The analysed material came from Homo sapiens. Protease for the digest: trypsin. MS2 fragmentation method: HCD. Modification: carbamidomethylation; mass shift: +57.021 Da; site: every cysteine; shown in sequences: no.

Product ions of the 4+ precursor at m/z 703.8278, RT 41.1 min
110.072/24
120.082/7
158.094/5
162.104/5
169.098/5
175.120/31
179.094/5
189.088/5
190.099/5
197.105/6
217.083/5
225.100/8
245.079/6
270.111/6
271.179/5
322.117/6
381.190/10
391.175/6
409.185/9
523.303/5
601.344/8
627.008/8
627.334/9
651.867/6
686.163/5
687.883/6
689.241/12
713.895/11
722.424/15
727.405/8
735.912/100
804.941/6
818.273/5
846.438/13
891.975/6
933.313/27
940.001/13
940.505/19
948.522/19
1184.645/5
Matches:
* [+42.0106]-GSEDSGDEDPSSHPATPRPEFTSVIR | 0.90
Bonds covered: 7 of 25 | From protein: Neuronal PAS domain-containing protein 1 (NPAS1, Q99742) | Location: 474-499 | Neutral mass: 2811.282 Da | Order not shown by the fragments: G1-D9, P10-H13, P14-A15, P17-R18, P19-E20, F21-I25
Fragment annotation:
110.072/24 "immonium H"
120.082/7 "immonium F"
158.094/5 "y1-NH3"
162.104/5 "n/a"
169.098/5 "int(PA)"
175.120/31 "y1"
179.094/5 "n/a"
189.088/5 "int(TS)"
190.099/5 "n/a"
197.105/6 "int(SH-CO)"
217.083/5 "int(SE)"
225.100/8 "int(SH)"
245.079/6 "int(ED)"
270.111/6 "n/a"
271.179/5 "y2-NH3"
322.117/6 "n/a"
381.190/10 "n/a"
391.175/6 "n/a"
409.185/9 "int(PSSH)"
523.303/5 "int(PATPR)"
601.344/8 "y10++"
627.008/8 "y17+++"
627.334/9 "int(PRPEF)"
651.867/6 "y11++"
686.163/5 "n/a"
687.883/6 "n/a"
689.241/12 "n/a"
713.895/11 "n/a"
722.424/15 "y6"
727.405/8 "y13-NH3++"
735.912/100 "y13++"
804.941/6 "n/a"
818.273/5 "n/a"
846.438/13 "n/a"
891.975/6 "n/a"
933.313/27 "n/a"
940.001/13 "y17++"
940.505/19 "y17++ isotope"
948.522/19 "y8"
1184.645/5 "y10-NH3"